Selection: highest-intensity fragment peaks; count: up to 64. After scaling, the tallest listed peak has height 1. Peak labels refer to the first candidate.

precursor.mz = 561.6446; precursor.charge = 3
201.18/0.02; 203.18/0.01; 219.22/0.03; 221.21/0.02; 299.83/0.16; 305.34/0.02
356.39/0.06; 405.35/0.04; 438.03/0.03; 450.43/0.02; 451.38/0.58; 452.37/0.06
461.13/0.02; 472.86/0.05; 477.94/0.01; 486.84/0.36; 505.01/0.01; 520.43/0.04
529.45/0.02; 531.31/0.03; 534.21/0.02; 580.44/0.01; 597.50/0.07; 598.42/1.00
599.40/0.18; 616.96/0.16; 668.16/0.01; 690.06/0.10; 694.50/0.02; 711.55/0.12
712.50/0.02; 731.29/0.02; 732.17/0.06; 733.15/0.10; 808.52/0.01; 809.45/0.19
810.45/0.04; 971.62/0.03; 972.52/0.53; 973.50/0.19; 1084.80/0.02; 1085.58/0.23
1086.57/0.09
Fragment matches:
y1 451.38
y2 598.42
y2²⁺ 299.83
y3 711.55
y3²⁺ 356.39
y4²⁺ 438.03
b2 531.31
b4 809.45
b4²⁺ 405.35
b5 972.52
b5²⁺ 486.84
b6 1085.58
b7²⁺ 616.96
y5-H2O 971.62
y1 M+1 452.37
y2 M+1 599.40
y3 M+1 712.50
b4 M+1 810.45
b5 M+1 973.50
b6 M+1 1086.57
Peptide candidates: {"[iTRAQ8plex]-PEYDYLFK[iTRAQ8plex]": "99%"}
PTMs: an iTRAQ 8-plex tag on the N-terminus and an iTRAQ 8-plex tag on K8
Molecular formula: C67[13C]14H119N15[15N]2O21
Mass error: -3.4 ppm
Intensity explained: 85%
Bonds covered: 5 of 7
Observed mass: 1681.912 Da
Order taken from the database: P1-E2, Y3-D4

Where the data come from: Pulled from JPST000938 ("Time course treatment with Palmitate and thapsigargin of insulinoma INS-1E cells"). Derived from Rattus rattus. Proteins were proteolysed with trypsin. Spectra from LTQ Orbitrap Velos, fragmentation method CID. Low-resolution MS/MS; allow 0.5 m/z on fragment masses.